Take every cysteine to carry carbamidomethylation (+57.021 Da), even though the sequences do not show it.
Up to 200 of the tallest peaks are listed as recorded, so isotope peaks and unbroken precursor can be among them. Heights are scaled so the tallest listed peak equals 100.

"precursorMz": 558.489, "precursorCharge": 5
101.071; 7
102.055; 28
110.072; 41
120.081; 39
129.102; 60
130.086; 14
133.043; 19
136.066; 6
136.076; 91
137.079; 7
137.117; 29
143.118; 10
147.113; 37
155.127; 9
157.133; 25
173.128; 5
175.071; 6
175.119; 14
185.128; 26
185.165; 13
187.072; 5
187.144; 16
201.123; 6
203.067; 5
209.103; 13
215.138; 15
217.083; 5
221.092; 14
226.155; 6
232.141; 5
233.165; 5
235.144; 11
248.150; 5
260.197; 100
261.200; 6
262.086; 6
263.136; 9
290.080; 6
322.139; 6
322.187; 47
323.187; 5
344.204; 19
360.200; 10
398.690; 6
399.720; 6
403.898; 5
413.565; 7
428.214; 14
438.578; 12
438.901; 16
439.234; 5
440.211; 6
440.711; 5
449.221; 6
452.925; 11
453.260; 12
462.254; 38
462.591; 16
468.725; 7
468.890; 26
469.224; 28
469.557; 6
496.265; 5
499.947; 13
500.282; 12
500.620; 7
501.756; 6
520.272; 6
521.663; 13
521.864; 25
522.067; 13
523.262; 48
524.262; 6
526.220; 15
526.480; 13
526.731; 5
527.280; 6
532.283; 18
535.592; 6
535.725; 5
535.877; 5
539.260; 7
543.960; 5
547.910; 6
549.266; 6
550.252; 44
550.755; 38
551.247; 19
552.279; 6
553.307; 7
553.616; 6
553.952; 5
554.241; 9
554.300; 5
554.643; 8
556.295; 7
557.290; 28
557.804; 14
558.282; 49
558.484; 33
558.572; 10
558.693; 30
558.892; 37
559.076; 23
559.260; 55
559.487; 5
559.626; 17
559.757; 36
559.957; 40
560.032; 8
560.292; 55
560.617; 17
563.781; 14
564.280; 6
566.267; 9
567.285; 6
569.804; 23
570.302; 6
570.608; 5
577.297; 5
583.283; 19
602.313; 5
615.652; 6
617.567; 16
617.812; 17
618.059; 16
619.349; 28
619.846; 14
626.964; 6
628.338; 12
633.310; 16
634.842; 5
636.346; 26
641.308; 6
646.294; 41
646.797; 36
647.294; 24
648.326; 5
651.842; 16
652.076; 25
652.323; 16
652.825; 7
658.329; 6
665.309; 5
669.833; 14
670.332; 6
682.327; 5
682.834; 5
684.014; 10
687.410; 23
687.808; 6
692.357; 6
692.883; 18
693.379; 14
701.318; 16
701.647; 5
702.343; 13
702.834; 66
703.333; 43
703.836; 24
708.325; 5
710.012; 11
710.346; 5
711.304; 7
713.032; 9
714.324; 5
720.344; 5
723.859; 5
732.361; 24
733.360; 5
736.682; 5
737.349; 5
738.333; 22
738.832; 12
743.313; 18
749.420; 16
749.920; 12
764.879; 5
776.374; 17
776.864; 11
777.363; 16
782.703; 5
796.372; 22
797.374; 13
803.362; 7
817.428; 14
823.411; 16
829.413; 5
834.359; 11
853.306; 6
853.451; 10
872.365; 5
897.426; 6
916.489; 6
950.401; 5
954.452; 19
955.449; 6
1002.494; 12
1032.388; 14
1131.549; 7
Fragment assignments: 147.113: y1 +K, 260.197: y2 +L, 462.254: y4 +SD, 687.410: y6 +PK, 344.204: y6++, 1002.494: y9 +GEE, 501.756: y9++, 1131.549: y10 +E, 646.294: y11++ +C, 702.834: y12++ +L, 468.890: y12+++, 776.374: y13++ +F, 710.012: y18+++, 521.663: y22^5, 185.128: b2 +LA, 322.187: b3 +H, 569.804: b10++, 619.349: b11++ +V, 692.883: b12++ +F, 749.420: b13++ +L, 499.947: b13+++, 658.329: b17+++, 129.102: y1-H2O, 130.086: y1-NH3, 399.720: y7-H2O++, 157.133: a2, 558.484: precursor^5, 428.214: internal-PKSD, 102.055: E immonium, 110.072: H immonium, 120.081: F immonium, 133.043: C(cam) immonium, 261.200: y2 iso1, 323.187: b3 iso1, 469.224: y12+++ iso1, 469.557: y12+++ iso2, 500.282: b13+++ iso1, 500.620: b13+++ iso2, 521.864: y22^5 iso1, 522.067: y22^5 iso2, 570.302: b10++ iso1, 619.846: b11++ iso1, 646.797: y11++ iso1, 647.294: y11++ iso2, 693.379: b12++ iso1, 703.333: y12++ iso1, 703.836: y12++ iso2, 710.346: y18+++ iso1, 749.920: b13++ iso1
Proposed sequence: LAHPNKPKDHVFLCEGEEPKSDLK
Confidence: very strong, 99%
Chemical formula: C123H194N34O38S
Theoretical neutral mass: 2787.4014 Da
Bond coverage: 14 of 23
Organism: Homo sapiens
Observed mass: 2787.409 Da

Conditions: Sample organism: Homo sapiens. Sample details: material: FFPE prostate tissue; extract: whole cell protein extract; method: super-SILAC spike-in, SAX fractionation, Q Exactive. Peptides were produced with trypsin as the protease. Precursors were fragmented using HCD.